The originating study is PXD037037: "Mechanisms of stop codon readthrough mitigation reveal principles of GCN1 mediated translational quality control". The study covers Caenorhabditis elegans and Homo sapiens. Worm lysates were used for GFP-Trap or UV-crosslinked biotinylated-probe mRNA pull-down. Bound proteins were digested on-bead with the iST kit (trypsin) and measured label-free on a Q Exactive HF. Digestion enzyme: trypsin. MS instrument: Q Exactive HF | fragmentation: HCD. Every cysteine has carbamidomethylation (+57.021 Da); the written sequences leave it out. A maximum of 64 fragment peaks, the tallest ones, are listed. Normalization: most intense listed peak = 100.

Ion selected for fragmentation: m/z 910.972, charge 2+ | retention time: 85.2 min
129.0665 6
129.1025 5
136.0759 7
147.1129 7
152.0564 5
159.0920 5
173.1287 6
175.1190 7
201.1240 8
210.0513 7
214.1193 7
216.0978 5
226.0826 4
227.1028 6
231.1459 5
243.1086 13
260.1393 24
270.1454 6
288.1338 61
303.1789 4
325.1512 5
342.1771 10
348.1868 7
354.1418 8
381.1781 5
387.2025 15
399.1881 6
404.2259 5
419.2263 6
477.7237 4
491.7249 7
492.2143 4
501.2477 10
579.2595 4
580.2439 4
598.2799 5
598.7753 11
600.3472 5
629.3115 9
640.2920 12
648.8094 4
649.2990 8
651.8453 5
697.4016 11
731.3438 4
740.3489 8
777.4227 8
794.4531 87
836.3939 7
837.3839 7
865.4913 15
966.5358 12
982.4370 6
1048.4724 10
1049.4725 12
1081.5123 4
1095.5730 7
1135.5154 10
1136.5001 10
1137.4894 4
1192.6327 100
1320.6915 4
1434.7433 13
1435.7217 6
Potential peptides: {"TWVNQPETAPPPVTQR": "confident, 99%"}
PTMs: none
Elemental formula: C81H125N23O25
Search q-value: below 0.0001
Protein: Phosphatidylinositol 4-kinase type 2 (CELE_ZC8.6, Q23083)
Organism: Caenorhabditis elegans
Measured neutral mass: 1819.929 Da
Explained peaks: 1192.6327 = y(11), 794.4531 = y(7), 288.1338 = b(2), 260.1393 = a(2), 865.4913 = y(8), 387.2025 = b(3), 1434.7433 = y(13), 243.1086 = int NQ, 966.5358 = y(9), 697.4016 = y(6), 501.2477 = b(4), 342.1771 = int VNQ, 629.3115 = b(5), 777.4227 = y(7)-NH3, 201.1240 = int VT, 214.1193 = int VN, 837.3839 = b(7)-H2O, 1095.5730 = y(10), 175.1190 = y(1), 399.1881 = int PETA, 227.1028 = int PE, 173.1287 = int VT-CO, 270.1454 = int TAP, 651.8453 = y(12)-H2O++, 600.3472 = y(5), 159.0920 = Imm-W, 404.2259 = y(3), 303.1789 = y(2), 1320.6915 = y(12)